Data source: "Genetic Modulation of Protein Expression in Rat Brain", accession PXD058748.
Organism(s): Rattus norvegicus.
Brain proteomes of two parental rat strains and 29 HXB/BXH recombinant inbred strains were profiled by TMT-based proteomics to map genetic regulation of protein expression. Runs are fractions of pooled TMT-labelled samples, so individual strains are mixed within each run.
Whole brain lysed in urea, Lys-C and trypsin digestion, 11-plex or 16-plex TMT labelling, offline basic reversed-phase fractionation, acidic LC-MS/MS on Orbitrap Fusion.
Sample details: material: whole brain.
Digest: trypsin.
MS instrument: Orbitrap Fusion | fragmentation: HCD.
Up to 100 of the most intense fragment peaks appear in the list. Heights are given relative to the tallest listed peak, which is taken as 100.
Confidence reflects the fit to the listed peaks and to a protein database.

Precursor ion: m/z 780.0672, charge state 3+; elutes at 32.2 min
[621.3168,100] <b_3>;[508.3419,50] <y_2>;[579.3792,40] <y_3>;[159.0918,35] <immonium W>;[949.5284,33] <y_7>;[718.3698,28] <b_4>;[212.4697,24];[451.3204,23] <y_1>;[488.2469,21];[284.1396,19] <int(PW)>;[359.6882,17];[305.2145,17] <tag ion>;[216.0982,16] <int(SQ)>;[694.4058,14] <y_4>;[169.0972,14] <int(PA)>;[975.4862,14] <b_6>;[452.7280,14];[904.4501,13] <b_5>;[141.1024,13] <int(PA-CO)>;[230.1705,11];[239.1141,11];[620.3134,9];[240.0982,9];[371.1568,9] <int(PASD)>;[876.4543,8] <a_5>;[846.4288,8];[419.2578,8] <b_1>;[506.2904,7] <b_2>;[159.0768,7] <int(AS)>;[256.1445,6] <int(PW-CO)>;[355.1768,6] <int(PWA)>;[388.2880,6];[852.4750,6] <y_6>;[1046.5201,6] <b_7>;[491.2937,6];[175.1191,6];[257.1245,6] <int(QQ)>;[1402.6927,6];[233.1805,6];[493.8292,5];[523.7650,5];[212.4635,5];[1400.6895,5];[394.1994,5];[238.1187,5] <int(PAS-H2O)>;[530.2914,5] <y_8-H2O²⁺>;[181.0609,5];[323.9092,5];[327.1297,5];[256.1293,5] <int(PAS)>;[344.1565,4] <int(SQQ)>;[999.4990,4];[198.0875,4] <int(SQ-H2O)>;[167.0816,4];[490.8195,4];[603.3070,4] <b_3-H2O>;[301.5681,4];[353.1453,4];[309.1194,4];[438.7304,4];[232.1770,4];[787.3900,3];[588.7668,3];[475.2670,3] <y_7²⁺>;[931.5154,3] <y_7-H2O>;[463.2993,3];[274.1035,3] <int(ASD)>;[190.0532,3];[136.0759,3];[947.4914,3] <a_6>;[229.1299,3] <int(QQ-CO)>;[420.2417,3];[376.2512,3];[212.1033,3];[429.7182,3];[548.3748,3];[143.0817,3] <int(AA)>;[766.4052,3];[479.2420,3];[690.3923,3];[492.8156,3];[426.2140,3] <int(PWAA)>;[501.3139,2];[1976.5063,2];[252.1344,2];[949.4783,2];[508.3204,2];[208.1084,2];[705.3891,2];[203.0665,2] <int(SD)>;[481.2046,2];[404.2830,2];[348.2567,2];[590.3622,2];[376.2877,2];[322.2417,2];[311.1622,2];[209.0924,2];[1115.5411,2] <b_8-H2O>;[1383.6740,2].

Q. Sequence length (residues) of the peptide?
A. Residues: 17.

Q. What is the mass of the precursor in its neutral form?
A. 2337.180 Da, calculated as (m/z − 1.00728) × 3.

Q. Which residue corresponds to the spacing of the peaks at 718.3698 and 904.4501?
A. gap=186.0803; residue=tryptophan (W); residue mass=186.0793

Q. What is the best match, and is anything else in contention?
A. (+304.21)-NSDPWAASQQPASDAGK(+304.21) (confidence 0.99)

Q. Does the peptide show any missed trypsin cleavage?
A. None were missed.

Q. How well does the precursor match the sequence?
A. theoretical_mz=780.0688; error=-2.1 ppm.

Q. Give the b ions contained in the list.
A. b1, b2, b3, b4, b5, b6 and b7.